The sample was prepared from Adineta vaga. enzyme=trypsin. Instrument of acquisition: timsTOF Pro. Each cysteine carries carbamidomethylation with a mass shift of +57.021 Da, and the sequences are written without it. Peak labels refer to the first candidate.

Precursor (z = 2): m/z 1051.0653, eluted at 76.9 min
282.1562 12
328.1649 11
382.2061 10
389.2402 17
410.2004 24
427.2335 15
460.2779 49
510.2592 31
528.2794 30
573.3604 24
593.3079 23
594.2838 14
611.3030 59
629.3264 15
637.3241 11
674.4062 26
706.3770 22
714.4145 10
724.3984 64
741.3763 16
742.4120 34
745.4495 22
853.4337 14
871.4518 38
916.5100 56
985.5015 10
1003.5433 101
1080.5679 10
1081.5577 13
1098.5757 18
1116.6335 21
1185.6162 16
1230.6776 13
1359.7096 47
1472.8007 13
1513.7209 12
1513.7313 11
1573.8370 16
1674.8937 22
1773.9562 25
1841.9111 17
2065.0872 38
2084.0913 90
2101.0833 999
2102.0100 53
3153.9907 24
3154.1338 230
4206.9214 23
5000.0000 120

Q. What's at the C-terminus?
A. Lysine, symbol K.

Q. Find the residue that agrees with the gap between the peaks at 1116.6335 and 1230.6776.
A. Measured gap 114.0441 versus residue mass 114.0429: a match to asparagine (N).

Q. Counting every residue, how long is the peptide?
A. Residue count: 21.

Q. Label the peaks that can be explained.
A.
328.1649: b4+
410.2004: b5-NH3+
427.2335: b5+
510.2592: b6-H2O+
528.2794: b6+
611.3030: b7-H2O+
629.3264: b7+
714.4145: y7-NH3+
724.3984: b8-H2O+
742.4120: b8+
853.4337: b9-H2O+
871.4518: b9+
916.5100: y9+
985.5015: b10+
1003.5433: y10+
1080.5679: b11-H2O+
1081.5577: b11-NH3+
1098.5757: b11+
1116.6335: y11+
1185.6162: b12+
1230.6776: y12+
1359.7096: y13+
1472.8007: y14+
1573.8370: y15+
1674.8937: y16+
1773.9562: y17+
1841.9111: b19+

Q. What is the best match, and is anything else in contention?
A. GNGVVTTIENISANATIADLK [99%]

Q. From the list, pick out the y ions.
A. y9, y10, y11, y12, y13, y14, y15, y16 and y17.